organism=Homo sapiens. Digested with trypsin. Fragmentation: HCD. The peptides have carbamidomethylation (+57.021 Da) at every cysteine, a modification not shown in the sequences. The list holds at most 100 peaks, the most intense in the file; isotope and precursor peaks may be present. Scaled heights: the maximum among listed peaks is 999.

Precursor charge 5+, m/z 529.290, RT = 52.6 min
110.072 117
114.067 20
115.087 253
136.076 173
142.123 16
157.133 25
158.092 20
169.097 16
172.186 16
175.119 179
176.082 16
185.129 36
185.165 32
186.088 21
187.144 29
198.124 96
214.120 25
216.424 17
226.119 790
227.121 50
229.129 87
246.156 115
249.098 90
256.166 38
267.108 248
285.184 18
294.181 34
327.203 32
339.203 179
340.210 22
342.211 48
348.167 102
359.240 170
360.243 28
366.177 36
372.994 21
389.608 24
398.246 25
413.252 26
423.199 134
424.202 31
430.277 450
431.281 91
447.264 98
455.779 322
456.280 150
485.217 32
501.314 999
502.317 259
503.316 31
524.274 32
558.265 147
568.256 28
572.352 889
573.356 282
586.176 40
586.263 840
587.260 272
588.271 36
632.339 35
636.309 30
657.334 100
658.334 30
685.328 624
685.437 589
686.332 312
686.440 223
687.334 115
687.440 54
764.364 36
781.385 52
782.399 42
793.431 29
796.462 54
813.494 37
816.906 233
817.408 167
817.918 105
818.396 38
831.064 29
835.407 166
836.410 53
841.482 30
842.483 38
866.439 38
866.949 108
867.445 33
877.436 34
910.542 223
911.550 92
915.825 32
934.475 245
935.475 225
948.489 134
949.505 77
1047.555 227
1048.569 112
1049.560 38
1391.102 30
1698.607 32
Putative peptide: HEVGYVLGQLQHEAAVPQLAAALAR isolated at M+1
Confidence in the match: probable, 90%
Molecular formula: C118H189N35O34
Matched intensity: 78%
Cleavages seen: 16 of 24
Protein: Deoxyhypusine hydroxylase (DOHH, Q9BU89)
Residues: 207-231
Observed mass: 2641.414 Da (M+1 peak)
Residues whose order the peaks leave open: H1-E2, L7-A14
Assignments: 110.072 imm H, 136.076 imm Y, 157.133 internal-LA-28, 158.092 y1-17, 175.119 y1, 185.129 internal-LA, 186.088 internal-GQ, 198.124 internal-PQ-28, 214.120 internal-AAA, 226.119 internal-PQ, 227.121 internal-PQ isotope, 229.129 y2-17, 246.156 y2, 249.098 b2-18, 256.166 internal-LAA, 267.108 b2, 327.203 internal-LAAA, 339.203 internal-PQL, 340.210 internal-PQL isotope, 342.211 y3-17, 348.167 b3-18, 359.240 y3, 360.243 y3 isotope, 366.177 b3, 413.252 y4-17, 423.199 b4, 424.202 b4 isotope, 430.277 y4, 431.281 y4 isotope, 447.264 y9-17^2+, 455.779 y9^2+, 456.280 y9^2+ isotope, 501.314 y5, 502.317 y5 isotope, 503.316 y5 2nd isotope, 558.265 a5, 568.256 b5-18, 572.352 y6, 573.356 y6 isotope, 586.263 b5, 657.334 a6, 658.334 a6 isotope, 685.328 b6, 685.437 y7, 686.332 b6 isotope, 686.440 y7 isotope, 687.334 b6 2nd isotope, 687.440 y7 2nd isotope, 781.385 b14^2+, 796.462 y8-17, 813.494 y8, 816.906 b15^2+, 817.408 b15^2+ isotope, 866.439 b16^2+, 910.542 y9, 911.550 y9 isotope